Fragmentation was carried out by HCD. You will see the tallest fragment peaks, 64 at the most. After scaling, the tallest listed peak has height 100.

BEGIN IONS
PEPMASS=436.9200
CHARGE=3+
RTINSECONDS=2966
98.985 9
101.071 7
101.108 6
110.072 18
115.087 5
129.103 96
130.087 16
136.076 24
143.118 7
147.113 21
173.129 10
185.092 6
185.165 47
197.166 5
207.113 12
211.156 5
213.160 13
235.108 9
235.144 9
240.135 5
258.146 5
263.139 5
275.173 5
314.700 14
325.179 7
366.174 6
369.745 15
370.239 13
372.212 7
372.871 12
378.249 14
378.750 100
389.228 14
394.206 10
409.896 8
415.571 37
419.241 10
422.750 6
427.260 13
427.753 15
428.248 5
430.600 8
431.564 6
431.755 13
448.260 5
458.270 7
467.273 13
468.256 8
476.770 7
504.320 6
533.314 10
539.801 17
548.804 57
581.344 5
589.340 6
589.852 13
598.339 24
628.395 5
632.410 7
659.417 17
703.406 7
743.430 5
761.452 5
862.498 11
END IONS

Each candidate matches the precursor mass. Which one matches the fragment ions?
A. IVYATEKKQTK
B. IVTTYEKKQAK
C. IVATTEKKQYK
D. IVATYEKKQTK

A, peptide IVYATEKKQTK.

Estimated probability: 90%
Fragment ions: 147.11 y1, 504.32 y4, 632.41 y5, 761.45 y6, 862.50 y7, 431.76 y7(2+), 548.80 y9(2+), 598.34 y10(2+), 213.16 b2, 467.27 b8(2+), 129.10 y1-H2O, 130.09 y1-NH3, 422.75 y7-H2O(2+), 539.80 y9-H2O(2+), 458.27 b8-H2O(2+), 185.17 a2, 101.07 imm(Q), 101.11 imm(K), 136.08 imm(Y)